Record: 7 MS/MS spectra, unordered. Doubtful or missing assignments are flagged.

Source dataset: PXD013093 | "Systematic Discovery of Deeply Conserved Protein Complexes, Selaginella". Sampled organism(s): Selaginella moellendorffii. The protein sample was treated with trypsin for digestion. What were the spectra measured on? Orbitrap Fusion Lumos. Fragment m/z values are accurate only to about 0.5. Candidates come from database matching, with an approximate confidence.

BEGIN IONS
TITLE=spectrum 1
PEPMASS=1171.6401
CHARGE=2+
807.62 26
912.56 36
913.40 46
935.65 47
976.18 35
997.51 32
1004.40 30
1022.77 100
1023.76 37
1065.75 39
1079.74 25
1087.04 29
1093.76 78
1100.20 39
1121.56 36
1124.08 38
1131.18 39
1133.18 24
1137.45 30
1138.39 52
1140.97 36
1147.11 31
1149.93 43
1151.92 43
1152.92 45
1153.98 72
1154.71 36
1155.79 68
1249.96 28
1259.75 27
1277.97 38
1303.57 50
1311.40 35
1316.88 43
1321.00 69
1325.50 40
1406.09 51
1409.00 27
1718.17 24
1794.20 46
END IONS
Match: QAQALLQALQLAASGTDISSLSR
Estimated confidence: very likely
Peaks accounted for:
807.62 → b8-NH3
935.65 → y9
1022.77 → y10
1023.76 → y10 iso1
1065.75 → b10
1093.76 → y11
1249.96 → b12
1277.97 → y13
1321.00 → b13
1406.09 → y14
1718.17 → y17
1794.20 → b18

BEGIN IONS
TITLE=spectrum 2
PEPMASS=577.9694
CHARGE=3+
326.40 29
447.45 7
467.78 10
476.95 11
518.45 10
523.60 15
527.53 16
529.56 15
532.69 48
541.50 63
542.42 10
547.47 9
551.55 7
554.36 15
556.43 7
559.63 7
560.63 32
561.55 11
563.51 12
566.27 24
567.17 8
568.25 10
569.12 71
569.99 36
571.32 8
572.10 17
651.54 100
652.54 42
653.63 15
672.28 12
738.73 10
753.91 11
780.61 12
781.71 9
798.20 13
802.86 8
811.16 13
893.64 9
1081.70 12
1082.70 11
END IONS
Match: HTEKVDELEPPPAAAK
Estimated confidence: very likely
Peaks accounted for:
326.40 → y7++
447.45 → y9++
476.95 → b8++
529.56 → b15+++
532.69 → y15+++ or b9-H2O++
541.50 → b9++
554.36 → y6
560.63 → y11-H2O++
569.12 → y11++
572.10 → parent-H2O+++
651.54 → y7
652.54 → y7 iso1
738.73 → y14-H2O++
780.61 → y8
798.20 → y15++
893.64 → y9
1081.70 → b9
1082.70 → b9 iso1

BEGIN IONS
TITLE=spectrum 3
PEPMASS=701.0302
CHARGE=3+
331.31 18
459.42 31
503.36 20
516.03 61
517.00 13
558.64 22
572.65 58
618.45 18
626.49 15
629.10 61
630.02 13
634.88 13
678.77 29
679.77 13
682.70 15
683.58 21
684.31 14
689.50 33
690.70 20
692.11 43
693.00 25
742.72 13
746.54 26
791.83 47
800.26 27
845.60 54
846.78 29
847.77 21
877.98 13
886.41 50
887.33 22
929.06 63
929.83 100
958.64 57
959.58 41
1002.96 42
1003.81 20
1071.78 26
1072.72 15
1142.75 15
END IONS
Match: PFFQPYHLIIVQDGDPSK
Estimated confidence: very likely
Peaks accounted for:
331.31 → y3
459.42 → b7++
503.36 → y5 or b4-NH3
516.03 → b8++
572.65 → b9++
618.45 → y6
629.10 → b10++
678.77 → b11++
742.72 → b12++
746.54 → y7
791.83 → y14++
800.26 → b13++
845.60 → y8
846.78 → y8 iso1
886.41 → b15++
929.06 → y16++
958.64 → y9
959.58 → y9 iso1
1002.96 → y17++
1071.78 → y10
1072.72 → y10 iso1

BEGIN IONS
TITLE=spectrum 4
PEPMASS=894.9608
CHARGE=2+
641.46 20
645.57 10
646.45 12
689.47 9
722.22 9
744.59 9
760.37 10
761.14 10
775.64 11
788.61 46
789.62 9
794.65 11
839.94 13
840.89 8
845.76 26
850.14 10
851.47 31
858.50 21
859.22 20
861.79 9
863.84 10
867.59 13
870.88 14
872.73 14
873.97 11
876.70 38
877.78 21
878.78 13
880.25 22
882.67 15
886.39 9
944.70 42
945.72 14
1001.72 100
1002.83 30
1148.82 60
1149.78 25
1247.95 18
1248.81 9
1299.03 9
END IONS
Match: VAEELVFGPDQITSGAR
Estimated confidence: very likely
Peaks accounted for:
641.46 → b6
788.61 → b7
789.62 → b7 iso1
845.76 → b8 or y16++
886.39 → parent-H2O++
944.70 → y9
945.72 → y9 iso1
1001.72 → y10
1002.83 → y10 iso1
1148.82 → y11
1149.78 → y11 iso1
1247.95 → y12
1248.81 → y12 iso1
1299.03 → b12

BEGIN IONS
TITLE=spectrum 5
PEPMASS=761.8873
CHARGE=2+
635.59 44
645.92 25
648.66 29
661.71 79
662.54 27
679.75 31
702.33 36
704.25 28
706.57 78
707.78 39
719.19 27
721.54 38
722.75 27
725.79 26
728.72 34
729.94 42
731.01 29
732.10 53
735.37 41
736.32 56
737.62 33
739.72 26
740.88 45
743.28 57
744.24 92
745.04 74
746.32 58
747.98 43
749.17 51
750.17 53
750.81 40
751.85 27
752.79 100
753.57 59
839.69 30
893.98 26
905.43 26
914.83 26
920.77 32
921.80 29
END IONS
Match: LNNNM[+15.9949]TIAEFIAR
Estimated confidence: very likely
Peaks accounted for:
635.59 → y5
648.66 → y11++
706.57 → y6
920.77 → y8

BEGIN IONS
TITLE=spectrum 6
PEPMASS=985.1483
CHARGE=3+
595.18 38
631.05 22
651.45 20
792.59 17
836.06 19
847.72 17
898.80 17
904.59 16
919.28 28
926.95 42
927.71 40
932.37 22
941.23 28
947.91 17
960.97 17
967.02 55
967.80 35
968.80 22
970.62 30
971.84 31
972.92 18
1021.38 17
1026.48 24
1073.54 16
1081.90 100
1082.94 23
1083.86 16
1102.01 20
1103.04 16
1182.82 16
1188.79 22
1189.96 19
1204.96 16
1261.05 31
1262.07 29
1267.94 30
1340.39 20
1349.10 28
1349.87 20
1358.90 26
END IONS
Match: FVEESSLPLVTELNQDPEM[+15.9949]QPFLM[+15.9949]K
Estimated confidence: toss-up
Peaks accounted for:
792.59 → b7
926.95 → y7
1081.90 → y18++
1102.01 → b10
1103.04 → b10 iso1
1267.94 → y10

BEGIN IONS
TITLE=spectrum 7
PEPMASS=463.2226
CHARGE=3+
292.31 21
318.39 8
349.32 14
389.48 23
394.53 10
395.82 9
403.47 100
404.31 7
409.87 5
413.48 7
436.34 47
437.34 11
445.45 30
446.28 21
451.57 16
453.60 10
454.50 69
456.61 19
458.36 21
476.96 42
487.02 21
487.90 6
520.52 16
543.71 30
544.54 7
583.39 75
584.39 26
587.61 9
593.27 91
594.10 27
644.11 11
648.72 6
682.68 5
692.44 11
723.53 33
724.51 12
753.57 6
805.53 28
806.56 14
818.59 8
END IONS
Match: SHHSWGIFSSSR
Estimated confidence: very likely
Peaks accounted for:
292.31 → y5++
318.39 → b5++ or b8+++
349.32 → y3
394.53 → b7-H2O++
403.47 → b7++
436.34 → y4
437.34 → y4 iso1
476.96 → b8++
520.52 → b9++
583.39 → y5
584.39 → y5 iso1
692.44 → b6
753.57 → y7
805.53 → b7
806.56 → b7 iso1